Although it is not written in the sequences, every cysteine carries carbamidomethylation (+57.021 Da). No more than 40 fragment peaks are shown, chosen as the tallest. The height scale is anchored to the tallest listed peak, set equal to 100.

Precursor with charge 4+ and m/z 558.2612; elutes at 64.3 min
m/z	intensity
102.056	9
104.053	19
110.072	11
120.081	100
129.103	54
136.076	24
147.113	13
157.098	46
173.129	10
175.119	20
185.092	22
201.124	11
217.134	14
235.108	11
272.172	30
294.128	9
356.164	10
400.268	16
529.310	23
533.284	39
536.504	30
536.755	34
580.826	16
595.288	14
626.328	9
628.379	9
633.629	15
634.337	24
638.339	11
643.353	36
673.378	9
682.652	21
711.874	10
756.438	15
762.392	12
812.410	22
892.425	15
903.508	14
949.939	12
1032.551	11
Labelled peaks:
102.056 imm(E)
120.081 imm(F)
157.098 a2
175.119 y1
185.092 b2
272.172 y2
400.268 y3
529.310 y4
536.504 y17^4
536.755 y17^4+i
580.826 y9^2
595.288 y14^3
626.328 y5-NH3
633.629 y15^3
638.339 y10^2
643.353 y5
682.652 y16^3
711.874 y11^2
756.438 y6
812.410 y13^2
892.425 y14^2
903.508 y7
949.939 y15^2
1032.551 y8
Proposed peptides:
1. SPFDCSNFDKEFLNEKPR [0.99]
Mods: only the fixed ones
Formula: C98H144N26O32S
From protein: Protein kinase C theta type (PRKCQ, Q04759)
Residues whose order the peaks leave open: S6-N7

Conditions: The material is from Homo sapiens. Triton X-100/TBS protein extraction, ProteoMiner low-abundance protein enrichment, tryptic digestion, peptide fractionation; LC-MS/MS on Q Exactive HF with PRM verification. Sample conditions: material: kidney tissue; method: LC-MS/MS, Q Exactive HF. Digest: trypsin. These are HCD spectra.